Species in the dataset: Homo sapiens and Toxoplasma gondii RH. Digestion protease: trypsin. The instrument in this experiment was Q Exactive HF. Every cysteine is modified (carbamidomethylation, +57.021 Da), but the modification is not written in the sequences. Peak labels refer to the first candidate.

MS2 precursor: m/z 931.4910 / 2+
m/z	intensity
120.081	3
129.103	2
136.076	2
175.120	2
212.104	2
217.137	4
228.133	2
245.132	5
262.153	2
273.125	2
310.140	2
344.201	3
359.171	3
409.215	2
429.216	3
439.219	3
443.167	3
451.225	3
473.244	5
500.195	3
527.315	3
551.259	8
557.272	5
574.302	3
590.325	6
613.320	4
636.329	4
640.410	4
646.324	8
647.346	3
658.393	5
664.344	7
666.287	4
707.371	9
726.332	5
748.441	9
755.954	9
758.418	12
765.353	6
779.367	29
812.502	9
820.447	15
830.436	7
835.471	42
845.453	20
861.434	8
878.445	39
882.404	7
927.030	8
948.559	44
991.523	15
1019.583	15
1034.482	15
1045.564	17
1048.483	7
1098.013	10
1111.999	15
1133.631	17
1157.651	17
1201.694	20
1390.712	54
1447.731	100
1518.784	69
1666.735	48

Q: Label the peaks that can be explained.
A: 120.081 = F immonium; 175.120 = y1; 217.137 = a2; 228.133 = VAG internal; 245.132 = b2; 344.201 = b3; 451.225 = y3; 647.346 = y11(2+); 748.441 = y6; 835.471 = y7; 948.559 = y8; 1019.583 = y9; 1133.631 = y10; 1390.712 = y12; 1447.731 = y13; 1518.784 = y14

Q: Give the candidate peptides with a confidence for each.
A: MLVAGPCNALSALLFER, secure, 99%

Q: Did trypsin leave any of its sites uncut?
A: No missed cleavages.

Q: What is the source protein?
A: Carrier superfamily protein (TGVEG_208560, A0A125YSE2, Toxoplasma gondii), residues 640 to 656 (shared; other genes: 1).

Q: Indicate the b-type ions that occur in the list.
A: b2 and b3.

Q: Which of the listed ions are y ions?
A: y1, y3, y6, y7, y8, y9, y10, y11, y12, y13 and y14.